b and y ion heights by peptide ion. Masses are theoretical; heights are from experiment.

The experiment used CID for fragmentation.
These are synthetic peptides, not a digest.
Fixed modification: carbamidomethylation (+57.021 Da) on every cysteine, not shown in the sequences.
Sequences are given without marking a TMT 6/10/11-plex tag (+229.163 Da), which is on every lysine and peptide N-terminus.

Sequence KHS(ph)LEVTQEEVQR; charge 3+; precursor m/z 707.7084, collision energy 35
266.148 1 y4^2+
294.218 8 b1^2+
303.178 6 y2
362.747 13 b2^2+
402.246 28 y3
445.222 2 y7^2+
446.246 8 b3^2+
494.757 4 y8^2+
502.788 4 b4^2+
531.289 33 y4
559.278 11 y9^2+
567.310 68 b5^2+
587.428 22 b1
615.820 11 y10^2+
616.844 34 b6^2+
660.331 64 y5
667.368 38 b7^2+
699.319 100 y11^2+
724.487 5 b2
731.397 11 b8^2+
767.849 8 y12^2+
788.390 19 y6
795.918 27 b9^2+
860.440 35 b10^2+
889.437 51 y7
891.485 8 b3
909.974 8 b11^2+
974.003 27 b12^2+
988.506 41 y8
1004.569 3 b4
1117.548 14 y9
1133.612 4 b5
1230.632 20 y10
1232.680 8 b6
1397.631 3 y11
1534.690 3 y12

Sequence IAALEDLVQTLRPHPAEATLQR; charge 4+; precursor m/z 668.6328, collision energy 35
303.178 2 y2
343.254 3 b1
394.717 2 y7^2+
414.291 2 b2
416.262 2 y3
443.243 34 y8^2+
463.597 1 y12^3+
485.328 13 b3
517.309 7 y4
539.966 12 y14^3+
560.299 5 y10^2+
572.988 18 y15^3+
588.346 15 y5
596.351 19 b14^3+
598.413 23 b4
610.683 23 y16^3+
628.702 4 b15^3+
638.349 12 y11^2+
649.025 13 y17^3+
652.381 31 b16^3+
692.039 4 y18^3+
694.891 22 y12^2+
717.389 24 y6
719.074 11 b18^3+
727.455 8 b5
729.734 2 y19^3+
745.415 39 y13^2+
752.756 3 b19^3+
776.967 22 b12^2+
788.426 12 y7
790.451 2 b20^3+
809.445 100 y14^2+
825.493 2 b13^2+
833.137 4 b21^3+
842.482 49 b6
858.979 41 y15^2+
885.479 17 y8
894.022 88 b14^2+
915.521 4 y16^2+
955.566 18 b7
973.034 5 y17^2+
1037.556 4 y18^2+
1054.635 7 b8
1119.591 1 y10
1552.926 1 b12

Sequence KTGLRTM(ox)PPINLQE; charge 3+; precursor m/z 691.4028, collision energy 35
276.119 7 y2
503.246 2 y4
507.845 2 b5^2+
631.886 29 b7^2+
664.356 49 y11^2+
680.413 9 b8^2+
785.481 42 b10^2+
810.436 27 y7
842.503 64 b11^2+
899.045 100 b12^2+
963.074 20 b13^2+

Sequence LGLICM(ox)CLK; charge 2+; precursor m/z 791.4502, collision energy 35
343.254 41 b1
376.276 59 y1
400.276 36 b2
478.732 4 y5^2+
489.360 20 y2
513.360 93 b3
535.274 3 y6^2+
591.816 4 y7^2+
620.327 5 y8^2+
626.444 100 b4
649.390 32 y3
796.426 4 y4
933.510 10 b6
956.456 59 y5
1069.541 33 y6
1093.541 11 b7
1182.625 8 y7
1206.625 29 b8
1239.646 45 y8

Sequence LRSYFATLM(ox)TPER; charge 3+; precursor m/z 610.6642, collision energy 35
484.282 25 b6^2+
502.262 25 y4
534.806 50 b7^2+
591.348 100 b8^2+
649.297 25 y5
664.865 50 b9^2+
715.389 50 b10^2+
828.437 75 b12^2+

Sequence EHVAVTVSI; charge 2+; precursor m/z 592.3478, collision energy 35
219.134 7 y2
318.202 3 y3
333.692 7 b4^2+
383.226 28 b5^2+
419.250 8 y4
433.750 47 b6^2+
483.285 32 b7^2+
496.272 7 b2
518.318 80 y5
526.801 100 b8^2+
595.340 2 b3
666.377 10 b4
765.446 33 b5
866.493 8 b6
965.562 7 b7

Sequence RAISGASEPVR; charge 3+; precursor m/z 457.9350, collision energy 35
175.119 17 y1
186.124 5 y3^2+
193.639 2 b1^2+
229.158 2 b2^2+
274.187 6 y2
285.700 2 b3^2+
294.161 2 y5^2+
329.216 6 b4^2+
329.680 7 y6^2+
357.727 8 b5^2+
358.190 3 y7^2+
371.240 31 y3
386.271 8 b1
393.245 7 b6^2+
401.706 10 y8^2+
436.761 78 b7^2+
493.767 7 y10^2+
500.283 15 y4
501.283 68 b8^2+
549.809 100 b9^2+
570.393 22 b3
587.315 12 y5
599.343 31 b10^2+
657.424 1 b4
658.352 3 y6
714.446 2 b5
715.373 5 y7
802.405 2 y8